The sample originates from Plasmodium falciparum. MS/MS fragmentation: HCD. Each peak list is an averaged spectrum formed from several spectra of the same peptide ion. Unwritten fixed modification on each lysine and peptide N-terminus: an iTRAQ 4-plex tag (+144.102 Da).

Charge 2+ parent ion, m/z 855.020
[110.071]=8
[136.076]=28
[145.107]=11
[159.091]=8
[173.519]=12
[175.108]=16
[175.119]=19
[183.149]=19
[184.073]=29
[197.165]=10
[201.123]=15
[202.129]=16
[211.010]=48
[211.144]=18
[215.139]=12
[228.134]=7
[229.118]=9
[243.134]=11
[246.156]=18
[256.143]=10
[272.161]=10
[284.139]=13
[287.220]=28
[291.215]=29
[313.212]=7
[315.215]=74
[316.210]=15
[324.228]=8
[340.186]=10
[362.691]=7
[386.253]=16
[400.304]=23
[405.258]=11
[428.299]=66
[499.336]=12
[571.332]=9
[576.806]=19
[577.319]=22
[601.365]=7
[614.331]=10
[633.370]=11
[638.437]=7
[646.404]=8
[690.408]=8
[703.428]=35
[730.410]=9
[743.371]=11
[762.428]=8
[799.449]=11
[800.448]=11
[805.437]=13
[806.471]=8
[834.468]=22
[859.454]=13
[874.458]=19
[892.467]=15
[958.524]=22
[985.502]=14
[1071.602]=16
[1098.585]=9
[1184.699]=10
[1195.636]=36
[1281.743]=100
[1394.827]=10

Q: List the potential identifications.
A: {"GILPLIVEELIEAR": "99%"}

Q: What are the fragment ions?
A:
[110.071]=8 none
[136.076]=28 none
[145.107]=11 cleaved tag
[159.091]=8 none
[173.519]=12 none
[175.108]=16 none
[175.119]=19 y1
[183.149]=19 none
[184.073]=29 none
[197.165]=10 none
[201.123]=15 none
[202.129]=16 b1
[211.010]=48 none
[211.144]=18 none
[215.139]=12 none
[228.134]=7 none
[229.118]=9 none
[243.134]=11 none
[246.156]=18 y2
[256.143]=10 none
[272.161]=10 none
[284.139]=13 none
[287.220]=28 a2
[291.215]=29 none
[313.212]=7 none
[315.215]=74 b2
[316.210]=15 none
[324.228]=8 internal ILP
[340.186]=10 none
[362.691]=7 none
[386.253]=16 none
[400.304]=23 a3
[405.258]=11 none
[428.299]=66 b3
[499.336]=12 none
[571.332]=9 none
[576.806]=19 none
[577.319]=22 none
[601.365]=7 y5
[614.331]=10 none
[633.370]=11 none
[638.437]=7 b5
[646.404]=8 none
[690.408]=8 none
[703.428]=35 none
[730.410]=9 y6
[743.371]=11 none
[762.428]=8 none
[799.449]=11 none
[800.448]=11 none
[805.437]=13 none
[806.471]=8 none
[834.468]=22 none
[859.454]=13 y7
[874.458]=19 none
[892.467]=15 none
[958.524]=22 y8
[985.502]=14 none
[1071.602]=16 y9
[1098.585]=9 none
[1184.699]=10 y10
[1195.636]=36 none
[1281.743]=100 y11
[1394.827]=10 y12

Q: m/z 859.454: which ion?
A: The identity of the m/z 859.454 peak is y7: the last 7 residues (EELIEAR), charge 1+.

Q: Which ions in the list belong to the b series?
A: b1, b2, b3 and b5.

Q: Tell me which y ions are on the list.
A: y1, y2, y5, y6, y7, y8, y9, y10, y11 and y12.